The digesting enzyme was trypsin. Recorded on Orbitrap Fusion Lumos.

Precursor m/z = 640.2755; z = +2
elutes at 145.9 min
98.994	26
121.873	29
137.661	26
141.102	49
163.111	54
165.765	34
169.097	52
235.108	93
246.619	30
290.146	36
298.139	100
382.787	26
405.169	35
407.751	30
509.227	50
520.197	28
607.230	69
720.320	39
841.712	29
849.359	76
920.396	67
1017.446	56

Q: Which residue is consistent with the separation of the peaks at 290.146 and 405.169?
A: Peak-to-peak difference 115.023; matches aspartate (D), residue mass 115.027.

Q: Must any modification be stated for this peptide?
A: No.

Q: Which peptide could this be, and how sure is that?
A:
1) DFPAEISDDDR | 99%

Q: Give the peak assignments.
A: 141.102 [PA-CO internal]; 169.097 [PA internal]; 235.108 [a2]; 290.146 [y2]; 298.139 [PAE internal]; 405.169 [y3]; 509.227 [y9 2+]; 520.197 [y4]; 607.230 [y5]; 720.320 [y6]; 849.359 [y7]; 920.396 [y8]; 1017.446 [y9]

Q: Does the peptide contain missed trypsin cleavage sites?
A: Missed cleavages: none.

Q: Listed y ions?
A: y2, y3, y4, y5, y6, y7, y8 and y9.

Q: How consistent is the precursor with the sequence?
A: The computed m/z is 640.2755; the error is therefore 0.0 ppm.

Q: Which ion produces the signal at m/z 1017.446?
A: m/z 1017.446: y9, the last 9 residues (PAEISDDDR), charge 1+.